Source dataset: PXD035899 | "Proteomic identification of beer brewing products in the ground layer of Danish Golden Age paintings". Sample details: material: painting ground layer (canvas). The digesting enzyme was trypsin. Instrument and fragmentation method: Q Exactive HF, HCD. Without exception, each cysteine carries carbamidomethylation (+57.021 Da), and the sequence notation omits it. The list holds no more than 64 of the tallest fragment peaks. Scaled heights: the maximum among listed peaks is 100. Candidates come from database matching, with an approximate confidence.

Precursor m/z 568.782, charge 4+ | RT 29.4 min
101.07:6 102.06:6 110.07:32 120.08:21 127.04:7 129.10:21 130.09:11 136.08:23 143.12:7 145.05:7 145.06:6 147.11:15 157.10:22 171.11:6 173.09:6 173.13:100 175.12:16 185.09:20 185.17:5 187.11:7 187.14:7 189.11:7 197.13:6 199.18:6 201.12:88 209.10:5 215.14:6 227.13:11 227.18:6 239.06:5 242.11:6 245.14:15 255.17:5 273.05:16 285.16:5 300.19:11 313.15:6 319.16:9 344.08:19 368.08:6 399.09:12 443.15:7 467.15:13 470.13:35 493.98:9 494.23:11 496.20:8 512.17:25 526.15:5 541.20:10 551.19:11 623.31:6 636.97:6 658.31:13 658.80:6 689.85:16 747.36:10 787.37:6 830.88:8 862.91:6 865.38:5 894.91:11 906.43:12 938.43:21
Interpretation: SIVPSGASTGVHEALEM[+15.9949]RDGDK
P(correct): 0.90
PTMs: oxidation on M17 | Chemical formula: C93H154N28O36S | Calculated mass: 2271.0801 Da | Intensity explained: 47% | Bond coverage: 9 of 21 | From protein: Enolase 1 (ENO1, P00924) | Residues whose order the peaks leave open: S1-I2, G6-A7, T9-V11, H12-D19, G20-D21
Identified fragments: 102.06: Imm-E | 110.07: Imm-H | 129.10: y(1)-H2O | 130.09: y(1)-NH3 | 147.11: y(1) | 173.13: a(2) | 201.12: b(2) | 242.11: internal PSG | 300.19: b(3) | 313.15: internal PSGA | 319.16: y(3) | 493.98: y(19)^4 | 494.23: y(19)^4+i | 658.31: y(19)^3 | 658.80: y(11)^2 | 787.37: y(14)^2 | 830.88: y(15)^2 | 862.91: y(17)-CH4SO^2 | 894.91: y(17)^2 | 906.43: y(18)-CH4SO^2 | 938.43: y(18)^2